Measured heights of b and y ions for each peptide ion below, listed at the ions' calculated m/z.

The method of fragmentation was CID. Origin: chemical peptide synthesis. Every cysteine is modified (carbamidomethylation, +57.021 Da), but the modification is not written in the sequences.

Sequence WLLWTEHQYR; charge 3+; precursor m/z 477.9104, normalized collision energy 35
175.119	1	y1
233.624	1	y3^2
300.171	11	b2
302.154	2	y4^2
338.182	1	y2
366.675	3	y5^2
413.255	2	b3
417.199	6	y6^2
466.241	17	y3
483.745	1	b7^2
510.238	11	y7^2
547.775	1	b8^2
566.780	100	y8^2
599.334	1	b4
603.300	1	y4
623.322	20	y9^2
629.306	1	b9^2
700.382	1	b5
732.342	1	y5
829.424	1	b6
833.390	1	y6
1019.469	1	y7

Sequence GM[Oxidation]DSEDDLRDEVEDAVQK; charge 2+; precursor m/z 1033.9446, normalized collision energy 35
320.091	1	b3
374.240	4	y3
407.123	1	b4
445.277	33	y4
518.206	2	b9^2
536.166	1	b5
560.304	14	y5
640.241	1	b11^2
651.193	12	b6
651.338	12	y11^2
689.346	10	y6
689.775	10	b12^2
708.852	17	y12^2
754.296	1	b13^2
766.220	15	b7
766.365	15	y13^2
788.415	10	y7
811.810	4	b14^2
830.887	5	y14^2
847.328	8	b15^2
874.403	100	y15^2
879.304	2	b8
896.863	4	b16^2
917.457	18	y8
931.916	16	y16^2
960.892	5	b17^2
1005.434	1	y17^2
1035.405	1	b9
1150.432	14	b10
1188.585	7	y10
1279.474	11	b11
1301.670	48	y11
1378.543	13	b12
1416.697	19	y12
1507.585	16	b13
1531.724	3	y13
1622.612	37	b14
1660.766	1	y14
1693.649	11	b15
1747.798	1	y15
1792.718	28	b16
1862.825	1	y16
1920.776	4	b17

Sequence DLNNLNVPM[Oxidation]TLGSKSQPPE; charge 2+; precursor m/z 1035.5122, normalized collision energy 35
342.166	43	y3
343.161	4	b3
457.204	1	b4
470.225	2	y4
522.272	1	y10^2
557.257	1	y5
570.288	5	b5
644.316	1	y12^2
684.331	4	b6
685.352	5	y6
757.388	1	b14^2
772.384	4	y7
783.400	34	b7
800.904	1	b15^2
807.414	2	y15^2
829.405	30	y8
864.435	5	y16^2
864.933	5	b16^2
880.452	4	b8
913.459	10	b17^2
921.457	5	y17^2
942.489	4	y9
961.986	20	b18^2
977.999	8	y18^2
1027.488	4	b9
1043.537	2	y10
1128.535	2	b10
1190.572	1	y11
1241.620	13	b11
1287.625	100	y12
1298.641	2	b12
1385.673	2	b13
1386.693	10	y13
1500.736	10	y14
1513.768	2	b14
1600.800	3	b15
1613.820	2	y15
1728.859	88	b16
1825.911	1	b17
1922.964	1	b18

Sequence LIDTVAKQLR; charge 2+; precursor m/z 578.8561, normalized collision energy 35
175.119	5	y1
227.175	8	b2
288.203	8	y2
308.200	2	y5^2
342.202	13	b3
357.735	4	y6^2
371.229	1	b7^2
408.259	27	y7^2
416.262	27	y3
435.258	2	b8^2
443.250	13	b4
465.772	100	y8^2
522.314	52	y9^2
542.318	11	b5
544.357	35	y4
613.356	5	b6
615.394	91	y5
714.462	30	y6
741.451	3	b7
815.510	26	y7
869.509	6	b8
930.537	73	y8
982.593	8	b9
1043.621	1	y9

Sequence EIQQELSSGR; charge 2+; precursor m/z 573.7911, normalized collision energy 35
175.119	2	y1
232.140	10	y2
243.134	2	b2
260.148	1	y5^2
319.172	35	y3
371.193	10	b3
388.698	3	y7^2
406.204	100	y4
452.728	38	y8^2
499.251	4	b4
509.270	1	y9^2
519.289	49	y5
628.294	10	b5
648.331	32	y6
741.378	14	b6
776.390	41	y7
828.410	7	b7
904.448	14	y8
915.442	3	b8
972.463	2	b9
1017.532	1	y9

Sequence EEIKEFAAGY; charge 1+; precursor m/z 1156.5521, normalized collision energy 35
372.177	3	b3
381.177	1	y4
500.271	9	b4
528.245	3	y5
629.314	25	b5
657.288	5	y6
776.383	34	b6
785.383	30	y7
847.420	48	b7
898.467	54	y8
918.457	100	b8
975.478	58	b9
1027.510	5	y9

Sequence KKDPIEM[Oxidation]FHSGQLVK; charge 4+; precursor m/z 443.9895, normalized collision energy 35
129.102	1	b2^2
147.113	3	y1
157.097	1	b4^3
180.136	1	y3^2
186.616	2	b3^2
235.142	1	b4^2
237.806	1	b6^3
244.166	1	y4^2
246.181	1	y2
257.197	1	b2
291.684	6	b5^2
316.192	3	y6^2
356.205	1	b6^2
359.265	1	y3
372.224	6	b3
381.527	2	b9^3
384.722	1	y7^2
397.866	2	y10^3
410.538	1	b10^3
429.723	1	b7^2
435.560	100	y11^3
458.256	3	y8^2
467.911	26	y12^3
469.277	2	b4
487.324	1	y4
503.257	1	b8^2
506.254	1	y13^3
509.926	2	b13^3
531.774	7	y9^2
544.345	3	y5
548.952	12	y14^3
571.787	2	b9^2
582.361	1	b5
596.295	65	y10^2
615.303	1	b10^2
631.377	7	y6
643.814	1	b11^2
652.837	1	y11^2
701.363	11	y12^2
707.843	3	b12^2
711.404	1	b6
758.877	1	y13^2
764.385	5	b13^2
768.436	1	y7
813.919	1	b14^2
858.439	1	b7
915.505	1	y8
1062.540	1	y9

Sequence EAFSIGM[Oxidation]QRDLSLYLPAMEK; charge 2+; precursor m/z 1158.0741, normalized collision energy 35
407.196	1	y3
435.187	2	b4
478.233	1	y4
548.271	4	b5
575.286	16	y5
576.261	8	b10^2
582.820	3	y10^2
605.293	2	b6
640.334	3	y11^2
676.319	7	b12^2
688.370	11	y6
718.384	5	y12^2
732.861	5	b13^2
752.328	3	b7
782.414	2	y13^2
814.393	9	b14^2
851.433	13	y7
855.931	6	y14^2
880.387	8	b8
884.442	6	y15^2
919.461	3	b16^2
964.517	7	y8
984.500	4	y17^2
1036.488	23	b9
1051.549	13	y9
1085.021	93	b19^2
1093.553	100	y19^2
1164.633	2	y10
1264.599	15	b11
1279.660	10	y11
1351.631	15	b12
1435.761	7	y12
1464.715	35	b13
1563.820	6	y13
1627.778	28	b14
1710.855	5	y14
1740.863	48	b15
1767.877	10	y15
1837.915	1	b16
1880.961	2	y16
1908.952	2	b17